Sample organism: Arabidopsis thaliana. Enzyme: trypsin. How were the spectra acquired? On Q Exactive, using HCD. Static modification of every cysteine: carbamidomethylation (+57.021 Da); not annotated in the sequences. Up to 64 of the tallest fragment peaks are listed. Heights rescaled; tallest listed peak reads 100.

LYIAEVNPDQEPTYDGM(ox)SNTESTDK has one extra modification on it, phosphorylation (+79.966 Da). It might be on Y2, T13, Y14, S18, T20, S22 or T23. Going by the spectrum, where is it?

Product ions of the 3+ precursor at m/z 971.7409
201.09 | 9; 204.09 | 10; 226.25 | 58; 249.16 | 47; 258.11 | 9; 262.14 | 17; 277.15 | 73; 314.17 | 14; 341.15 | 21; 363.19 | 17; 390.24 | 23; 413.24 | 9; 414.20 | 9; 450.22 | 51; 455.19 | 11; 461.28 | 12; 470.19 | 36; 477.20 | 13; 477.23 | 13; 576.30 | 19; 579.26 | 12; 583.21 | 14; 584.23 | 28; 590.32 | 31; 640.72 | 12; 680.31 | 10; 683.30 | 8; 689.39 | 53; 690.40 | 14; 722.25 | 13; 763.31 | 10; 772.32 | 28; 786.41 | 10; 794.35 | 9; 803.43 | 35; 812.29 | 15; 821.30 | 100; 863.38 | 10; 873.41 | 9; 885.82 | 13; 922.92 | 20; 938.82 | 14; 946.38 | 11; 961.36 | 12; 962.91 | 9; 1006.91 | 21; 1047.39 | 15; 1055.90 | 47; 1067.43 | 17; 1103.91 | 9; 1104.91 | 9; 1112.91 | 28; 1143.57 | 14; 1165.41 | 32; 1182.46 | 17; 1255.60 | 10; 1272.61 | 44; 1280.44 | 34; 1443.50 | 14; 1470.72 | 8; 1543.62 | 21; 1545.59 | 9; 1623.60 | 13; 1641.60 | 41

The modified site is S18, giving LYIAEVNPDQEPTYDGM(ox)S(ph)NTESTDK. What is seen for y6 at 680.31 and y7 at 794.35 fits S18 and does not fit T20. Ion(s) y10^2+ at 583.21, y10 at 1165.41 and y11 at 1280.44: match for S18, no match for Y14. There is a fit between y4 at 450.22, y5 at 579.26 and y6 at 680.31 and S18, and none between y4 at 450.22, y5 at 579.26 and y6 at 680.31 and S22.

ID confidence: secure
Assigned peaks:
int AE	201.09
a2	249.16
int QE	258.11
y2	262.14
b2	277.15
int IAE	314.17
int PDQ	341.15
y3	363.19
b3	390.24
int IAEV	413.24
int AEVN	414.20
y4	450.22
int NPDQ	455.19
b4	461.28
int PDQE	470.19
int PTYD	477.20
int YIAE	477.23
y5	579.26
y10^2+	583.21
b5	590.32
y11^2+	640.72
y6	680.31
b6	689.39
y12^2+	722.25
y14-H3PO4^2+	772.32
b7-NH3	786.41
y7	794.35
b7	803.43
y14^2+	821.30
y8-H3PO4	863.38
y15^2+	885.82
y8	961.36
y18-H3PO4^2+	1006.91
y18^2+	1055.90
y10-H3PO4	1067.43
y19-H2O^2+	1103.91
y19^2+	1112.91
b10	1143.57
y10	1165.41
y11-H3PO4	1182.46
b11	1272.61
y11	1280.44
y12	1443.50
b13	1470.72
y14-H3PO4	1543.62
y14-H2O	1623.60
y14	1641.60